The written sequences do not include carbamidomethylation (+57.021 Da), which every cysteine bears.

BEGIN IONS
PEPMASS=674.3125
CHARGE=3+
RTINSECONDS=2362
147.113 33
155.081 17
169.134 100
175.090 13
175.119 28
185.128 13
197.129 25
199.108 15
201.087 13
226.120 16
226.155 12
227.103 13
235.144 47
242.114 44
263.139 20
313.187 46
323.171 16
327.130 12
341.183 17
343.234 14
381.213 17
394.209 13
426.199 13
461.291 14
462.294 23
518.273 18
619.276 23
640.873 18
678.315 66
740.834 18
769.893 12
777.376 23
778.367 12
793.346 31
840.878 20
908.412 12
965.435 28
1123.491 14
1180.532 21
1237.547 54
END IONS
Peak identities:
147.113,y1
155.081,GP internal
169.134,PV-CO internal
197.129,PV internal
201.087,AE internal
242.114,b3
313.187,a4
323.171,b4-H2O
341.183,b4
381.213,y3
394.209,b5-H2O
518.273,y4
619.276,y12++
740.834,y15++
777.376,y6
840.878,y17++
908.412,y7
965.435,y8
1180.532,y11
1237.547,y12
Leading candidate: SGPVAEGSVGGGTGMVCHSFK
Assignment confidence: very strong, 99%
Other possibilities: none found
Mass error: +0.7 ppm; Explained intensity: 58%; Bonds covered: 11 of 20; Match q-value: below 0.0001; Protein match: P1 family peptidase (HNV28_24860, A0A7Y4MTD8); Residues: 189-209; Stretches of unproven order: S1-P3, A5-E6, G7-V9, G11-T13, V16-C17, S19-F20

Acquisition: The material is from Myxococcus xanthus DK 1622. Recorded for this sample: strain: DK1622 derivative. Protein digestion was performed with trypsin. The measurements were made on Q Exactive.